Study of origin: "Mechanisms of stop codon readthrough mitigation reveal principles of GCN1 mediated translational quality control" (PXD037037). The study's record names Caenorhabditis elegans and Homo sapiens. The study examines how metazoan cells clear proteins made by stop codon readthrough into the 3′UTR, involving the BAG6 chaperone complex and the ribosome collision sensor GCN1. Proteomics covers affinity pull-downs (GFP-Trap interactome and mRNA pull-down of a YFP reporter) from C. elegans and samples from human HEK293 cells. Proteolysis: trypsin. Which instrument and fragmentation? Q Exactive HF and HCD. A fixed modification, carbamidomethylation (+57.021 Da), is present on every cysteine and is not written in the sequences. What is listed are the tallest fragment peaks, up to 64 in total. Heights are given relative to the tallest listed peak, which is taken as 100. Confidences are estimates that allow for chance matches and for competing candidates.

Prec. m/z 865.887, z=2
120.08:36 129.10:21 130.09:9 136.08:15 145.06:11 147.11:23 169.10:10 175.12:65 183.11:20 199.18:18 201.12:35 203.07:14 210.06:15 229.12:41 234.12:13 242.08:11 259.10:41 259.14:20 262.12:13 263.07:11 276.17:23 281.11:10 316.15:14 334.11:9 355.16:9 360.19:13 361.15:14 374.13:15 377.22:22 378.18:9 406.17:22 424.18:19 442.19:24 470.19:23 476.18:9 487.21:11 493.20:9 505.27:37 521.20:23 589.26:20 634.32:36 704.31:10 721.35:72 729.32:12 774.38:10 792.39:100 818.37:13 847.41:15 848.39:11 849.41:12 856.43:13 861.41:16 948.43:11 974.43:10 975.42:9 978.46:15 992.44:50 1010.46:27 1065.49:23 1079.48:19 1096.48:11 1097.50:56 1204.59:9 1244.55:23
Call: LDSGNFSW(diox)ASEQTTR - 90%
Modified residues: dioxidation on W8; Calculated monoisotopic mass: 1729.7544 Da; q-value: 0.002; Protein: Small ribosomal subunit protein eS8 (rps-8, P48156); Location: 60-74; Organism: Caenorhabditis elegans; Observed mass: 1729.759 Da
Fragment ions:
* 175.12 = y1
* 276.17 = y2
* 377.22 = y3
* 505.27 = y4
* 634.32 = y5
* 721.35 = y6
* 792.39 = y7
* 1010.46 = y8
* 1097.50 = y9
* 1244.55 = y10
* 229.12 = b2
* 316.15 = b3
* 487.21 = b5
* 259.14 = y2-NH3
* 360.19 = y3-NH3
* 774.38 = y7-H2O
* 992.44 = y8-H2O
* 1079.48 = y9-H2O
* 355.16 = b4-H2O
* 470.19 = b5-NH3
* 201.12 = a2
* 145.06 = internal-SG
* 203.07 = internal-DS
* 234.12 = internal-NF-CO
* 259.10 = internal-SGN
* 262.12 = internal-NF
* 374.13 = internal-DSGN
* 406.17 = internal-SGNF
* 120.08 = imm(F)